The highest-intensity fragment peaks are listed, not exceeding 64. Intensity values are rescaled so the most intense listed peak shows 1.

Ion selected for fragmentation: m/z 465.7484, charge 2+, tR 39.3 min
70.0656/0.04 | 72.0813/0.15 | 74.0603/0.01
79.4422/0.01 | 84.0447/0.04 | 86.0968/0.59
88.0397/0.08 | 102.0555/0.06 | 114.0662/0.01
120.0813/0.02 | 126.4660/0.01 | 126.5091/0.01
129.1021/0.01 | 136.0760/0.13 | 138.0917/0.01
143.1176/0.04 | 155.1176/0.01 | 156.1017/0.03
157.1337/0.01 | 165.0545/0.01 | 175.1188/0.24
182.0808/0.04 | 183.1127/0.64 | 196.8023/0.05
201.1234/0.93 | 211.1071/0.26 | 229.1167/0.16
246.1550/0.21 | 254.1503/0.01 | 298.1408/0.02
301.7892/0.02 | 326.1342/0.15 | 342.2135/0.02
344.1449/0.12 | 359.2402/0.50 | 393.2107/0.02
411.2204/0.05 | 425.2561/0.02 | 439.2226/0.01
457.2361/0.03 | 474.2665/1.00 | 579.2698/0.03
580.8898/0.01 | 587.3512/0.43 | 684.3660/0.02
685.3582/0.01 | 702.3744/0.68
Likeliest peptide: EVDLDLAR 99%
Modified residues: none
Formula: C39H67N11O15
Intensity explained: 81%
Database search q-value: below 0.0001
Protein match: Alanine--tRNA ligase (ALA1, A0A8S8ZG11)
Residues: 808-815
Neutral mass: 929.482 Da
Order not shown by the fragments: E1-V2
Marked peaks: 474.2665 y4, 201.1234 a2, 702.3744 y6, 86.0968 immonium L/I, 359.2402 y3, 587.3512 y5, 211.1071 b2-H2O, 175.1188 y1, 246.1550 y2, 229.1167 b2, 326.1342 b3-H2O, 72.0813 immonium V, 344.1449 b3, 88.0397 immonium D, 102.0555 a1, 84.0447 immonium E-H2O, 342.2135 y3-NH3, 684.3660 y6-H2O, 439.2226 b4-H2O

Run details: This sample is of Sordaria macrospora origin. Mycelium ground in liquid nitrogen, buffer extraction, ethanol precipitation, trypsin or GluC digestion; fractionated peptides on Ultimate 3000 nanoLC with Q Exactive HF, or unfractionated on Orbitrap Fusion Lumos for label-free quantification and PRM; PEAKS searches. Sample conditions: strain: R19027 (wild type); genotype: wild type; genome: PRJNA391581; material: mycelium; time: 7 days; medium: BMM liquid medium; method: trypsin digestion, pH 8. The digestion used trypsin.